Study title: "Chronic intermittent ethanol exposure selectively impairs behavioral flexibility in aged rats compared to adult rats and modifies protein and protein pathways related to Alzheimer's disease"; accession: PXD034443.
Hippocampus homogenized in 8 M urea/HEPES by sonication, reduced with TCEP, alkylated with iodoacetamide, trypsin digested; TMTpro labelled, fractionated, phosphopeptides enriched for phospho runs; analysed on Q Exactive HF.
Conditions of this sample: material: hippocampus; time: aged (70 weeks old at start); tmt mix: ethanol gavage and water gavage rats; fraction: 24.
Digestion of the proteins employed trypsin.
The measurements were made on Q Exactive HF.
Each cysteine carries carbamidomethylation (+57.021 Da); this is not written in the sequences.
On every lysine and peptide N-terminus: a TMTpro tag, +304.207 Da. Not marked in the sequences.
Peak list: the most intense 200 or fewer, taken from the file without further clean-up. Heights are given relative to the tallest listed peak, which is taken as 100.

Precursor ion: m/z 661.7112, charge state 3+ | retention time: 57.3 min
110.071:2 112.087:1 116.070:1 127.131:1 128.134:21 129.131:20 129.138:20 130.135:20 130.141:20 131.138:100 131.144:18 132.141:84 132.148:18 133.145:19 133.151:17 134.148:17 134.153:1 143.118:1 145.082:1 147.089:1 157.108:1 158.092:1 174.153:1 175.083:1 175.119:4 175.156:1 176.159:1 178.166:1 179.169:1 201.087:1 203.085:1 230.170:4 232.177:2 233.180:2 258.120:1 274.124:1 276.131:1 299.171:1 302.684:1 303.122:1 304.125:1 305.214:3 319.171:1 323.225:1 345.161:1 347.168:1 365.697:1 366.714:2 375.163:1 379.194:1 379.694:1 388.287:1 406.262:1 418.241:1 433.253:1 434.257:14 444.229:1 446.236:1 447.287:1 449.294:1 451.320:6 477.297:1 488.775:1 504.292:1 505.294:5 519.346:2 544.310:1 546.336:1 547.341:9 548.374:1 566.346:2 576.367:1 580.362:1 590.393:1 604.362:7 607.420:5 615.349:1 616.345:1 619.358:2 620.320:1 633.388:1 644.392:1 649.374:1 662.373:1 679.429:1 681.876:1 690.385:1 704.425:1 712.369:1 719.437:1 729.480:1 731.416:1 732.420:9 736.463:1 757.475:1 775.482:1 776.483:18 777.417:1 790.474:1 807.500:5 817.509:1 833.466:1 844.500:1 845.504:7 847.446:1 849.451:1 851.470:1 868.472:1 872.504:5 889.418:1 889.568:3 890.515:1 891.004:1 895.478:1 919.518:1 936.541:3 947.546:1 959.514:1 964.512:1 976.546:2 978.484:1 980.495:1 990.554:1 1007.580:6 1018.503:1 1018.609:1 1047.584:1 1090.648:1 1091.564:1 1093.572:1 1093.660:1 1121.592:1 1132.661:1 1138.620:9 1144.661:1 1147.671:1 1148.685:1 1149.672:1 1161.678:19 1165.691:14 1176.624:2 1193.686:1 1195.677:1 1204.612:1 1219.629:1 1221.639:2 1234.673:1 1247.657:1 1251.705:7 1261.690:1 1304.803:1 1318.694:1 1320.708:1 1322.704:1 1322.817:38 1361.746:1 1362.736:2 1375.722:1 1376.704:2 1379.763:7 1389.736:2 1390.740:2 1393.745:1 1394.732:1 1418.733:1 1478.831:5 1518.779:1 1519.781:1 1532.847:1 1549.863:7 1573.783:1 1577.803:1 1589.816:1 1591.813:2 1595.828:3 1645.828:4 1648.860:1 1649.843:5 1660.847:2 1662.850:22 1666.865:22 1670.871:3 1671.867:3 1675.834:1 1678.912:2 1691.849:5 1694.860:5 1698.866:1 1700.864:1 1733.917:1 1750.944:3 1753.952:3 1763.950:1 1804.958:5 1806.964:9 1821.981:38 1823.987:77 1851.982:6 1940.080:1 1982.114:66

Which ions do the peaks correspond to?
175.12: y1, 607.42: y2, 736.46: y3, 807.50: y4, 936.54: y5, 1007.58: y6, 504.29: y6(2+), 1138.62: y7, 1251.71: y8, 1379.76: y9, 690.39: y9(2+), 1478.83: y10, 1549.86: y11, 434.26: b1, 505.29: b2, 604.36: b3, 732.42: b4, 845.50: b5, 976.55: b6, 1047.58: b7, 1176.62: b8, 1247.66: b9, 1376.70: b10, 157.11: y1-H2O, 158.09: y1-NH3, 590.39: y2-NH3, 719.44: y3-NH3, 790.47: y4-NH3, 919.52: y5-NH3, 990.55: y6-NH3, 1121.59: y7-NH3, 1234.67: y8-NH3, 1361.75: y9-H2O, 1362.74: y9-NH3, 681.88: y9-NH3(2+), 1532.85: y11-NH3, 959.51: b6-NH3, 406.26: a1, 477.30: a2, 576.37: a3, 704.43: a4, 817.51: a5, 299.17: internal AVQ, 444.23: internal QLMA, 633.39: internal AEK, 112.09: immonium R-NH3, 305.21: whole tag, 127.13: tag reporter, 128.13: tag reporter, 129.13: tag reporter, 129.14: tag reporter, 130.14: tag reporter, 130.14: tag reporter, 131.14: tag reporter, 131.14: tag reporter, 132.14: tag reporter, 132.15: tag reporter, 133.15: tag reporter, 133.15: tag reporter, 134.15: tag reporter, 134.15: tag reporter

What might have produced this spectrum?
1. EAVQLMAEAEKR (0.99)

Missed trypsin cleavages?
1 altogether: after K11.

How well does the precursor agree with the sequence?
The m/z should be 661.7111 in theory, so the error is +0.1 ppm.

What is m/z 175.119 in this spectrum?
m/z 175.119 is labelled y1, which refers to the last residue (R), charge 1+.